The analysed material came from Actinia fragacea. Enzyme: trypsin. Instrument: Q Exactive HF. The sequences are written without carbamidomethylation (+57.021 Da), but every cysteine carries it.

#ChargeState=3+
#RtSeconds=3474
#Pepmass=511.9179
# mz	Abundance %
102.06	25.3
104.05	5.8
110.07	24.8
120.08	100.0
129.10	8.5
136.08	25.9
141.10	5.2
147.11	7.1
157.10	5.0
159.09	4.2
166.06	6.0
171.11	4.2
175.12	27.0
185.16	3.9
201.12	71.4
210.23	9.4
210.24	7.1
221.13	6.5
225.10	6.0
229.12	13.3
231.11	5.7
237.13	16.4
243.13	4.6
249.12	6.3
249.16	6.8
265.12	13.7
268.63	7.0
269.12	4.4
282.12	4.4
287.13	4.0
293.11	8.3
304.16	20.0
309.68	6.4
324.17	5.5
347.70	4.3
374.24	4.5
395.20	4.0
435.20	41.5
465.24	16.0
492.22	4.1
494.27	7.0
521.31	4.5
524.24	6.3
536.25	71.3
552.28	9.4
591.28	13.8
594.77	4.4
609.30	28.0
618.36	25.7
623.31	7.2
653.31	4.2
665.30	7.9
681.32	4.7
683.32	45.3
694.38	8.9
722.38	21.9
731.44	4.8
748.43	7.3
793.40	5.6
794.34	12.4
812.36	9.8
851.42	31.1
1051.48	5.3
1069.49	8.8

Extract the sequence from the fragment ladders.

The precursor appears at m/z 511.9179 with charge 3+; its neutral mass is 1532.732 Da.

Here is the y series, read from the C-terminus and starting from water plus a proton (19.018):
y1 175.12: +156.10 = R
y2 304.16: +129.04 = E
y3 435.20: +131.04 = M
y4 536.25: +101.05 = T
y5 683.32: +147.07 = F
y6 812.36: +129.04 = E
y 1069.49: +257.13 = tentatively A + W, or E + K, or R + T, order unknown
Mass difference, last y ion to MH+: 464.25 = a gap that this step does not resolve

Reading from the N-terminal end, the b series starts at a proton (1.007):
b2 229.12: +228.11 = tentatively D + L/I, or E + V, or M + P, order unknown
b4 465.24: +236.12 = tentatively H + V, order unknown
b5 552.28: +87.04 = S
b6 609.30: +57.02 = G
b7 722.38: +113.08 = L/I
b8 851.42: +129.04 = E

What the steps support is (228.11 Da)(236.12 Da)SGLEFTMER; they leave the rest open. L stands for leucine or isoleucine, which have the same mass.

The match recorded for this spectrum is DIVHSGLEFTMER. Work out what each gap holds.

DI weighs 228.111, for the gap of 228.11.
VH weighs 236.127, for the gap of 236.12.
Total: 1532.729 Da calculated, 1532.732 Da from the precursor.

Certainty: 99%
Annotation:
- Imm-E, 102.06
- Imm-M, 104.05
- Imm-H, 110.07
- Imm-F, 120.08
- internal GL, 171.11
- y1, 175.12
- a2, 201.12
- internal FT-CO, 221.13
- internal HS, 225.10
- b2, 229.12
- internal FT-H2O, 231.11
- internal VH, 237.13
- internal LE, 243.13
- internal FT, 249.12
- y4++, 268.63
- internal HSG, 282.12
- y2-NH3, 287.13
- y2, 304.16
- internal VHS, 324.17
- internal HSGL, 395.20
- y3, 435.20
- b4, 465.24
- y4, 536.25
- b5, 552.28
- b6-H2O, 591.28
- y10-H2O++, 594.77
- b6, 609.30
- y11++, 653.31
- y5-H2O, 665.30
- y5, 683.32
- a7, 694.38
- b7, 722.38
- y6-H2O, 794.34
- y6, 812.36
- b8, 851.42
- y9-H2O, 1051.48
- y9, 1069.49